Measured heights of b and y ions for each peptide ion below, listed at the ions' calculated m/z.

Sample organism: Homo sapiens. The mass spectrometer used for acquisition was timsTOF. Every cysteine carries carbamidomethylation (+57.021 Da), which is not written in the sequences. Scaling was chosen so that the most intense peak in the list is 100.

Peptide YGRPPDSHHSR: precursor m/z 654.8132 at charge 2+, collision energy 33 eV
262.151 (36) y2
377.193 (28) b3
474.246 (19) b4
536.269 (19) y4
623.301 (74) y5
686.326 (100) b6
738.328 (43) y6
773.358 (22) b7
835.381 (26) y7
910.417 (34) b8
932.433 (56) y8

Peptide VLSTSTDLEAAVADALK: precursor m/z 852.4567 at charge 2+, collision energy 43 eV
446.261 (61) y4
517.298 (32) y5
616.366 (59) y6
687.404 (22) y7
704.346 (48) b7
758.441 (100) y8
817.430 (33) b8
887.483 (59) y9
946.473 (63) b9
1000.567 (63) y10
1017.510 (97) b10
1088.547 (20) b11
1115.594 (62) y11
1216.642 (40) y12
1303.674 (38) y13
1491.754 (53) y15

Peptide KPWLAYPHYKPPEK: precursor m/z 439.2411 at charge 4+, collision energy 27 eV
276.155 (100) y2
373.208 (13) y3
412.234 (67) b3
470.261 (86) y4
497.269 (24) b8++
596.355 (49) b5
598.356 (72) y5
671.861 (46) y11++
761.419 (68) y6
995.531 (95) y8

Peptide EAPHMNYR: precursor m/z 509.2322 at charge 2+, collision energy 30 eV
338.182 (37) y2
435.199 (6) b4
452.225 (63) y3
566.239 (17) b5
583.266 (100) y4
720.325 (57) y5
817.377 (59) y6
888.414 (37) y7

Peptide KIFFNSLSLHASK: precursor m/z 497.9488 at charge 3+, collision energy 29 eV
221.624 (100) y4++
442.241 (24) y4
536.323 (5) b4
555.325 (39) y5
594.332 (26) b10++
642.357 (70) y6
737.398 (29) b6
755.441 (12) y7
842.473 (18) y8
956.516 (12) y9

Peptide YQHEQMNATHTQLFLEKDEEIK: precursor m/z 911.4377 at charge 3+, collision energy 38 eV
292.129 (58) b2
686.289 (53) b5
791.857 (100) b13++
817.330 (58) b6
1024.012 (74) y17++
1150.599 (40) y9
1263.683 (78) y10

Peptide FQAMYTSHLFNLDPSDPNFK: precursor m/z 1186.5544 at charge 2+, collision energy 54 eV
505.277 (100) y4
620.304 (54) y5
707.336 (90) y6
804.389 (46) y7
966.414 (86) b8

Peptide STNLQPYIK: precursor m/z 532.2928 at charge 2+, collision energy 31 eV
303.130 (100) b3
416.214 (44) b4
423.260 (49) y3
520.313 (79) y4
648.372 (49) y5
761.456 (40) y6
875.499 (31) y7
976.546 (66) y8

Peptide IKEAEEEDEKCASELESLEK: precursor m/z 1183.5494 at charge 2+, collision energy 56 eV
389.239 (77) y3
476.271 (56) y4
605.314 (31) y5
718.398 (100) y6
829.394 (41) b7
847.441 (84) y7
1165.541 (51) y10

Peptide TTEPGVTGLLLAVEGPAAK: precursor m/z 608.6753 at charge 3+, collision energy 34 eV
289.187 (24) y3
386.240 (53) y4
443.261 (47) y5
486.219 (24) b5
572.304 (19) y6
585.288 (24) b6
671.372 (51) y7
742.409 (100) y8
743.357 (24) b8
811.462 (29) y17++
855.493 (31) y9
856.441 (17) b9
968.578 (14) y10
1252.715 (20) b13

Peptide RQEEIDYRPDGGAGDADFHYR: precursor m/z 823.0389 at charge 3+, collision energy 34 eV
543.252 (25) b4
545.767 (100) b8++
622.310 (61) y4
651.807 (91) b10++
771.363 (68) b6
808.374 (68) y6
830.372 (72) b15++
848.877 (57) y15++
906.390 (42) y16++
1156.004 (75) y20++
1302.607 (49) b10

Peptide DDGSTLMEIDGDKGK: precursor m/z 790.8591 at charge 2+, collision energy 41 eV
231.061 (25) b2
288.083 (13) b3
332.229 (28) y3
375.115 (27) b4
476.162 (15) b5
504.278 (79) y5
589.246 (57) b6
619.305 (100) y6
720.287 (23) b7
732.389 (26) y7
849.329 (20) b8
861.431 (38) y8
992.472 (53) y9
1105.556 (22) y10
1206.604 (23) y11
1293.635 (8) y12
1350.657 (15) y13

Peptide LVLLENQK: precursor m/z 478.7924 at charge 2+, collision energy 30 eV
326.244 (35) b3
389.214 (22) y3
518.257 (51) y4
631.341 (70) y5
682.413 (21) b6
744.425 (100) y6
843.493 (29) y7

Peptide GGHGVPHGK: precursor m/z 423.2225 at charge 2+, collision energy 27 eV
309.131 (46) b4
341.193 (69) y3
408.199 (100) b5
438.246 (79) y4
537.314 (89) y5
642.311 (43) b7
699.332 (17) b8